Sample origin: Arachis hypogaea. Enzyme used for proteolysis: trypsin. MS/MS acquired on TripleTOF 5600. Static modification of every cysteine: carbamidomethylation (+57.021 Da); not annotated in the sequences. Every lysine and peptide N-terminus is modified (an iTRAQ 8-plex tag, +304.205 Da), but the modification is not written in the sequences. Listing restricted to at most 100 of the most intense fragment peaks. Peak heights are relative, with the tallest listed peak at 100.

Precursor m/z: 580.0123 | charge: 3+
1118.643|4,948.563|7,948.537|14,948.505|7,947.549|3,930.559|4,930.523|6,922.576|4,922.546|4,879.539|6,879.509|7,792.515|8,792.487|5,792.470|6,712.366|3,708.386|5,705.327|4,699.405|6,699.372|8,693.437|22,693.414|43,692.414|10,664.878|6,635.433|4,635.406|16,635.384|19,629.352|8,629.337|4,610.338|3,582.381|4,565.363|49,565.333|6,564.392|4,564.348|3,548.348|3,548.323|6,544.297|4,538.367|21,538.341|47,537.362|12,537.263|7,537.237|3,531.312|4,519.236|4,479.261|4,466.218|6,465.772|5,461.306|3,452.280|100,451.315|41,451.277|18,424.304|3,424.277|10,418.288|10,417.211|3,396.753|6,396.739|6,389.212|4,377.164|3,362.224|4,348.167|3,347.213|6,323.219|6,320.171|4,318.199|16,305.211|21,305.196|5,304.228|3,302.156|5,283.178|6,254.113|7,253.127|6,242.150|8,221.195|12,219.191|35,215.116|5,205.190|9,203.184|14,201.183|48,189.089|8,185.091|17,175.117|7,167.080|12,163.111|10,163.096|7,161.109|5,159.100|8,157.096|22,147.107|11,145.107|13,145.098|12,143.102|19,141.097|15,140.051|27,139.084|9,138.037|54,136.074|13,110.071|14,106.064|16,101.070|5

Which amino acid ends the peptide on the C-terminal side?
It is lysine (K).

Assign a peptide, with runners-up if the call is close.
FLATAAHDGVK
Assignment confidence: 0.85
Alternative assignments: none of these (confidence 0.15)

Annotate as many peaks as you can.
451.315 = y1, 930.523 = y6, 465.772 = y6++, 452.280 = b1, 565.363 = b2, 879.539 = b6, 537.362 = a2, 110.071 = imm(H), 305.211 = whole tag

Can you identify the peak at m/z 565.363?
m/z 565.363 is identified as b2, representing the first 2 residues (FL), charge 1+.

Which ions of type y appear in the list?
y1 and y6.

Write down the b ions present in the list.
b1, b2 and b6.